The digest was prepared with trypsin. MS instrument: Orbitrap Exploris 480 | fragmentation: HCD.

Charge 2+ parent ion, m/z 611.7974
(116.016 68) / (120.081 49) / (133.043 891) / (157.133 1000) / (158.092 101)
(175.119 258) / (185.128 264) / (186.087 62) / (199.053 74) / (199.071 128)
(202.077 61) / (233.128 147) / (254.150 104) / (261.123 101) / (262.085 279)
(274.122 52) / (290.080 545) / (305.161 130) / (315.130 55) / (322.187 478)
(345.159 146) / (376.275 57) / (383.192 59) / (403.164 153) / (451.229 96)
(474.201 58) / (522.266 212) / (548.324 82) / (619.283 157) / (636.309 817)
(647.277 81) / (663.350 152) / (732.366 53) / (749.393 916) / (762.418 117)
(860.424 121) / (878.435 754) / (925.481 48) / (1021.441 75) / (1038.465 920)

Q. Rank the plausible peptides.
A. ALC(cam)EINAEFR (confidence 99%)

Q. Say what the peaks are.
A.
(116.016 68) n/a / (120.081 49) Imm-F / (133.043 891) Imm-C(cam) / (157.133 1000) a2 / (158.092 101) y1-NH3
(175.119 258) y1 / (185.128 264) b2 / (186.087 62) NA internal / (199.053 74) n/a / (199.071 128) n/a
(202.077 61) n/a / (233.128 147) n/a / (254.150 104) n/a / (261.123 101) n/a / (262.085 279) C(cam)E-CO internal
(274.122 52) LC(cam) internal / (290.080 545) C(cam)E internal / (305.161 130) y2-NH3 / (315.130 55) NAE internal / (322.187 478) y2
(345.159 146) b3 / (376.275 57) n/a / (383.192 59) n/a / (403.164 153) LC(cam)E internal / (451.229 96) y3
(474.201 58) b4 / (522.266 212) y4 / (548.324 82) n/a / (619.283 157) y5-NH3 / (636.309 817) y5
(647.277 81) n/a / (663.350 152) n/a / (732.366 53) y6-NH3 / (749.393 916) y6 / (762.418 117) n/a
(860.424 121) y7-H2O / (878.435 754) y7 / (925.481 48) n/a / (1021.441 75) y8-NH3 / (1038.465 920) y8

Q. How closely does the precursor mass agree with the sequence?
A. Referenced to the computed m/z of 611.7979, the error is -0.8 ppm.

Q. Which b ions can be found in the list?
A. b2, b3 and b4.

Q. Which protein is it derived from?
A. Small ribosomal subunit protein uS9 (rpsI, A0A1Z3W564, Chryseobacterium indologenes), residues 84 to 93 (other genes whose proteins hold it: 1).

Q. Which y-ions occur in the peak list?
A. y1, y2, y3, y4, y5, y6, y7 and y8.